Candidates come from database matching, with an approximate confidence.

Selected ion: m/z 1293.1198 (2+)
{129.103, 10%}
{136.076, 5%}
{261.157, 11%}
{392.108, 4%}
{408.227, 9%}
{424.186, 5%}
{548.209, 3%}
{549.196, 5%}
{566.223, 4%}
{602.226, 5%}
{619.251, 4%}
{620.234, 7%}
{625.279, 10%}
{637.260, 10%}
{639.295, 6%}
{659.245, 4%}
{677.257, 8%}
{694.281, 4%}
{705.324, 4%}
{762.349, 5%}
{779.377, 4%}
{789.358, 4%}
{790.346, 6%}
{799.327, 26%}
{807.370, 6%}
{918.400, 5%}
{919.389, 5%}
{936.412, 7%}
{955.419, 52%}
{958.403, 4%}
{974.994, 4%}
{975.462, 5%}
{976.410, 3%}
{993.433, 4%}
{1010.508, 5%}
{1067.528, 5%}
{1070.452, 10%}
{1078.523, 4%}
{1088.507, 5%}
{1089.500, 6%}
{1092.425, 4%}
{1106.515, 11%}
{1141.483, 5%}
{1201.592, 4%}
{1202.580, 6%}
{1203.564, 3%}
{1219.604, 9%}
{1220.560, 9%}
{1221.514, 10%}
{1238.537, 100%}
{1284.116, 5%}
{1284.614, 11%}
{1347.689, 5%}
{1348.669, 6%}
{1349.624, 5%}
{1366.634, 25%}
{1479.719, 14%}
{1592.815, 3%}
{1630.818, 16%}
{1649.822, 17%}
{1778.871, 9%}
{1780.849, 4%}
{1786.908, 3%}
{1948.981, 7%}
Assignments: y2 (261.157), y3 (408.227), y5 (639.295), y6 (799.327), y8 (955.419), y9 (1070.452), y10 (1141.483), y11 (1238.537), y12 (1366.634), y13 (1479.719), y14 (1592.815), y15 (1649.822), y16 (1778.871), y18 (1948.981), y18++ (974.994), y19++ (1010.508), y20++ (1067.528), b6 (566.223), b7 (637.260), b8 (694.281), b9 (807.370), b10 (936.412), b11 (993.433), b12 (1106.515), b13 (1219.604), b14 (1347.689), b17 (1630.818), b19 (1786.908), b22++ (1089.500), y1-H2O (129.103), y11-NH3 (1221.514), b6-H2O (548.209), b6-NH3 (549.196), b7-H2O (619.251), b7-NH3 (620.234), b8-NH3 (677.257), b9-H2O (789.358), b9-NH3 (790.346), b10-H2O (918.400), b10-NH3 (919.389), b11-NH3 (976.410), b12-H2O (1088.507), b13-H2O (1201.592), b13-NH3 (1202.580), a9 (779.377), a12 (1078.523), prec-H2O++ (1284.116), prec-NH3++ (1284.614), int(C[+57.0215]GC[+71.0371]) (392.108), Y immonium (136.076)
Suggested sequence: SSGGYNAGLEGLLKPADGVC[+57.0215]GC[+71.0371]FNK, probability 75%
Neutral mass: 2584.225 Da

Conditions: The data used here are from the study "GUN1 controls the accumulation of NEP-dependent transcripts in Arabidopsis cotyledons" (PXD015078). The origin of the sample is Arabidopsis thaliana. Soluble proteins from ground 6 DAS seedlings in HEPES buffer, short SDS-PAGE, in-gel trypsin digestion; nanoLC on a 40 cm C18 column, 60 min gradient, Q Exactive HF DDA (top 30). Experimental condition: strain: Col-0; genotype: wild type; material: seedlings (cotyledons); treatment: lincomycin; time: 6 days after sowing; extract: soluble protein fraction. Proteins were digested with trypsin.